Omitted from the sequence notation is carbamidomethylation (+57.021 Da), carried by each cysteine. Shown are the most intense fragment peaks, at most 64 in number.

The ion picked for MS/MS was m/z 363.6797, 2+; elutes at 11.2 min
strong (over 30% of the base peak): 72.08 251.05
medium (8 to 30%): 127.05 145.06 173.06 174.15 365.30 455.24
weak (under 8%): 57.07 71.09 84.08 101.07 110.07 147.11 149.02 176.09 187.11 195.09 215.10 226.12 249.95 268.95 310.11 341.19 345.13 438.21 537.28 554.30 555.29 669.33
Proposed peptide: GDVNGHK
Estimated probability: 99%
PTMs: none
Explained intensity: 38%
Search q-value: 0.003
Protein match: Green fluorescent protein (GFP, P42212)
Protein positions: 20-26
Protein's organism: Aequorea victoria
Termini: one end was not made by the enzyme
Stretches of unproven order: G5-H6
Peaks accounted for:
y(1): 147.11
y(3): 341.19
y(4): 455.24
y(5): 554.30
y(6): 669.33
b(2): 173.06
y(4)-NH3: 438.21
y(5)-NH3: 537.28
a(2): 145.06
V immonium: 72.08
K-NH3 immonium: 84.08
H immonium: 110.07

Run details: The sample is from Homo sapiens. Proteins were subjected to digestion with trypsin. The fragmentation method was HCD, and the measurements were made on Q Exactive.